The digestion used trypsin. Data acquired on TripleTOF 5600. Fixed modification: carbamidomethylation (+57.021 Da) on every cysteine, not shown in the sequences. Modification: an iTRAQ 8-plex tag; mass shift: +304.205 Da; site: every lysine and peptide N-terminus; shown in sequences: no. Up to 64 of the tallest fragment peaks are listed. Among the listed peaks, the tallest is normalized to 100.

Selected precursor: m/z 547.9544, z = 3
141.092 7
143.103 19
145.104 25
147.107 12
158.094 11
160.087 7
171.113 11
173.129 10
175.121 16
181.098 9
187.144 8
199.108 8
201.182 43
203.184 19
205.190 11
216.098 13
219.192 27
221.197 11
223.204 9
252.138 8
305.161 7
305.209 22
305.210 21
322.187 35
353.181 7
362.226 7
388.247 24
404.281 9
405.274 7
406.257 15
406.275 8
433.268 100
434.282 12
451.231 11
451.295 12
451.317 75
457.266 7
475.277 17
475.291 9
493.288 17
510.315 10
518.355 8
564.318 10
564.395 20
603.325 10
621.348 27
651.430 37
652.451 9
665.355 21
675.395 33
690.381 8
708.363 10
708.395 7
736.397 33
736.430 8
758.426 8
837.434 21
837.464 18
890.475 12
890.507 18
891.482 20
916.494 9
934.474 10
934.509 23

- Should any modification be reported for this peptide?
  No, nothing to report.

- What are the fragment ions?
  158.09 = y1-NH3 | 175.12 = y1 | 305.16 = y2-NH3 | 305.21 = intact tag | 322.19 = y2 | 406.26 = b1 | 451.23 = y3 | 475.28 = b2-H2O | 493.29 = b2 | 564.32 = y4 | 603.33 = b3-H2O | 621.35 = b3 | 665.36 = y5 | 690.38 = b4-H2O | 708.40 = b4 | 736.40 = y6 | 837.43 = y7 | 916.49 = y8-H2O | 934.51 = y8

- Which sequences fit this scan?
  TSQSPTATIEFR, very strong

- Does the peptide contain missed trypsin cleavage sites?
  Zero.

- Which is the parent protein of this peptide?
  Subtilisin-like protease SBT1.4 (Ahy_B09g095895, A0A444XH30), residues 472 to 483; number of other genes with the same peptide: 1.

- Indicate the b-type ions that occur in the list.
  b1, b2, b3 and b4.